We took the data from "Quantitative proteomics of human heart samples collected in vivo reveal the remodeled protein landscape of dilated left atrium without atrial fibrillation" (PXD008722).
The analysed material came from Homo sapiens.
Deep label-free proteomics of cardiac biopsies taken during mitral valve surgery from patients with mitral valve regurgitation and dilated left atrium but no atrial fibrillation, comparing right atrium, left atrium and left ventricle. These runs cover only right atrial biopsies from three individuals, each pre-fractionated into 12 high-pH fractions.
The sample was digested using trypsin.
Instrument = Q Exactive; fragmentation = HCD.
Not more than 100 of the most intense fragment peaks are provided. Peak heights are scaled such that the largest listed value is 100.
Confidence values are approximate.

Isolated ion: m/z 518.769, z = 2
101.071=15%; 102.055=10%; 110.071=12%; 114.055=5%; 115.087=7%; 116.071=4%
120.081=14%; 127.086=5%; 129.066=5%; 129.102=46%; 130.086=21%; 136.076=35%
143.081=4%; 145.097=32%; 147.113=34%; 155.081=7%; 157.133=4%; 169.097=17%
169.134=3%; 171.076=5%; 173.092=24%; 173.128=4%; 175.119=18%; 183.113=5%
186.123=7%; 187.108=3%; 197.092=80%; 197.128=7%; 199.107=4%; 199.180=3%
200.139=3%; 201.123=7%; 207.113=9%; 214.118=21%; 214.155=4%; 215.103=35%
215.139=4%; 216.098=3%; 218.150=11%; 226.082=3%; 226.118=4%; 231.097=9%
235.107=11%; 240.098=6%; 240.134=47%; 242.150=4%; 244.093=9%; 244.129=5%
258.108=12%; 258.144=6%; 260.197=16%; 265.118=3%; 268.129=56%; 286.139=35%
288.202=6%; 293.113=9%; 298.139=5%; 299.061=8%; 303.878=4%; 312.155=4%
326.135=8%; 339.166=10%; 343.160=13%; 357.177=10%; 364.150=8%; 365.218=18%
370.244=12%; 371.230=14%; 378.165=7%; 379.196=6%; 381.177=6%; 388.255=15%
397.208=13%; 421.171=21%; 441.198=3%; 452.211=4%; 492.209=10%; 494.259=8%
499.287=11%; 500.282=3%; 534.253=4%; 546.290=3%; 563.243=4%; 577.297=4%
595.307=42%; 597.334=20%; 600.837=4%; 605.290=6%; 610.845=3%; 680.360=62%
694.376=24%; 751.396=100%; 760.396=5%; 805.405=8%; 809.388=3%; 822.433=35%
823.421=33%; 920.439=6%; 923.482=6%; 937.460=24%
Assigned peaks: y1 +K = 147.113 | y2 +L = 260.197 | y3 +Q = 388.255 | y5 +YE = 680.360 | y6 +A = 751.396 | y7 +A = 822.433 | y8 +T = 923.482 | b1 +[Acetyl]-A = 114.055 | b2 +T = 215.103 | b3 +A = 286.139 | b4 +A = 357.177 | y1-H2O = 129.102 | y1-NH3 = 130.086 | y3-H2O = 370.244 | y3-NH3 = 371.230 | y4-H2O = 499.287 | y7-NH3 = 805.405 | b2-H2O = 197.092 | b3-H2O = 268.129 | b4-H2O = 339.166 | a2 = 187.108 | a3 = 258.144 | int. AA-CO = 115.087 | int. AA = 143.081 | int. TA-CO = 145.097 | int. TA-H2O = 155.081 | int. TA = 173.092 | int. AY-CO = 207.113 | int. QL-CO = 214.155 | int. TAA-H2O = 226.118 | int. AY = 235.107 | int. EQ-H2O = 240.098 | int. QL = 242.150 | int. TAA = 244.129 | int. EQ = 258.108 | int. YE-CO = 265.118 | int. YE = 293.113 | int. AYE = 364.150 | int. YEQ = 421.171 | int. AYEQ = 492.209 | int. YEQL = 534.253 | imm. Q = 101.071 | imm. E = 102.055 | imm. Y = 136.076
Interpretation: [Acetyl]-ATAAYEQLK
Confidence: very high
Alternatives: n/a
Monoisotopic mass: 1035.5237 Da
Bond coverage: 7 of 8
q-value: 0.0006
Species: Homo sapiens